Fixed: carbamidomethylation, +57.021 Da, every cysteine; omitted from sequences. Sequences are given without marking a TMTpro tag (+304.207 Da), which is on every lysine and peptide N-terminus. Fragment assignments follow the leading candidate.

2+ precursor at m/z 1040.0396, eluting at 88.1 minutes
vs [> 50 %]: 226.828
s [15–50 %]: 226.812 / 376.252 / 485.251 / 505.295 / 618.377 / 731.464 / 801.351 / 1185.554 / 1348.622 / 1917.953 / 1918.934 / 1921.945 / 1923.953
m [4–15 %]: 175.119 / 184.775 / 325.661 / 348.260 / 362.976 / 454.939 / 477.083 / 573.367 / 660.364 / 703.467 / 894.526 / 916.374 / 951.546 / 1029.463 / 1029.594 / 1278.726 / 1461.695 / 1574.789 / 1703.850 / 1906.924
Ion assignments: 175.12 (y1+), 348.26 (a1+), 376.25 (b1+), 485.25 (y3+), 505.30 (b2+), 618.38 (b3+), 703.47 (a4+), 731.46 (b4+), 801.35 (y6+), 894.53 (b5+), 916.37 (y7+), 951.55 (b6+), 1029.46 (y8+), 1185.55 (y10+), 1278.73 (b9+), 1348.62 (y11+), 1461.70 (y12+), 1574.79 (y13+)
Possible sequences:
1) AELLYGVIDNSDFYR (0.99)
Modifications: only the fixed ones
Molecular formula: C89[13C]7H144N20[15N]2O29
Mass error: +0.1 ppm
Share of listed intensity explained: 49%
Cleavages seen: 11 of 14
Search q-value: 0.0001
Order not fixed by the main ion series: N10-D12, F13-Y14

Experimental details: Peptides were produced with trypsin as the protease. The mass spectrometer was Orbitrap Fusion Lumos.